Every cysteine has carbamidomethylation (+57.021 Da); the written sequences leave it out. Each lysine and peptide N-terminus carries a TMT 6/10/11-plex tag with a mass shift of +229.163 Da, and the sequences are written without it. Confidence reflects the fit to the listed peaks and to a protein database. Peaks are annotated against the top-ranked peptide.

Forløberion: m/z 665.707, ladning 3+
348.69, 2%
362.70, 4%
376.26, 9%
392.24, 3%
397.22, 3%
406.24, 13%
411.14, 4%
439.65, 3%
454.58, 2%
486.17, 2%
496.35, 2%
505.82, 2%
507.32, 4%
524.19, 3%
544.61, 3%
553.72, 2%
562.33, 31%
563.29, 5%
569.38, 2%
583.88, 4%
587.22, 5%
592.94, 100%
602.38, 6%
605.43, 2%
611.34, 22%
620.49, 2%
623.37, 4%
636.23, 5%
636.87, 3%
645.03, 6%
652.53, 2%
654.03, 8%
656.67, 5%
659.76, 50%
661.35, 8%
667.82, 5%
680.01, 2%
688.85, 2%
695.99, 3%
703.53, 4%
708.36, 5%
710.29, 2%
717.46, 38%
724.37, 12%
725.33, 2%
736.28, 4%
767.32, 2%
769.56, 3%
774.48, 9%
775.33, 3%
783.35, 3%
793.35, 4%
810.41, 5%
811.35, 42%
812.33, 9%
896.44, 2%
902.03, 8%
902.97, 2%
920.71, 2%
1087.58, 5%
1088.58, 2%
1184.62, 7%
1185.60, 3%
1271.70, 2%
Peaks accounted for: 376.26 y1; 562.33 y2; 661.35 y3; 774.48 y4; 1087.58 y7; 1184.62 y8; 592.94 y8^2; 1271.70 y9; 636.23 y9^2; 587.22 b5; 724.37 b6; 362.70 b6^2; 811.35 b7; 406.24 b7^2; 611.34 b11^2; 667.82 b12^2; 717.46 b13^2; 793.35 b7-H2O; 708.36 b13-H2O^2; 659.76 parent-H2O^3; 563.29 y2 isotope; 725.33 b6 isotope; 775.33 y4 isotope; 812.33 b7 isotope; 1185.60 y8 isotope
Leading candidate: GAGATHSPPTDLVWK
Confidence: 99%
Formula: C85[13C]8H145N21[15N]2O25
Calculated mass: 1994.0991 Da
Matched intensity: 76%
Bonds covered: 8 of 14
Species: Homo sapiens
Precursor neutral mass: 1994.099 Da
Peptide ends: one end was not made by the enzyme
Order not shown by the fragments: G1-T5, P9-D11

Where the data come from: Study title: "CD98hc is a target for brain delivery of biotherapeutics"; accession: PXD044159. Species: Homo sapiens. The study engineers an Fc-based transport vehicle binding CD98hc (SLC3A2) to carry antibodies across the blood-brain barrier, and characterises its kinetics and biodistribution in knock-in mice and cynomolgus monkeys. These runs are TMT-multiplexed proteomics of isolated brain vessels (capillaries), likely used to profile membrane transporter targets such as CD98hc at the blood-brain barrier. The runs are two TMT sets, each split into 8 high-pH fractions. Protein digestion was performed with trypsin. Fragment spectra were generated by CID and measured on Orbitrap Fusion. Low-resolution MS/MS; allow 0.5 m/z on fragment masses.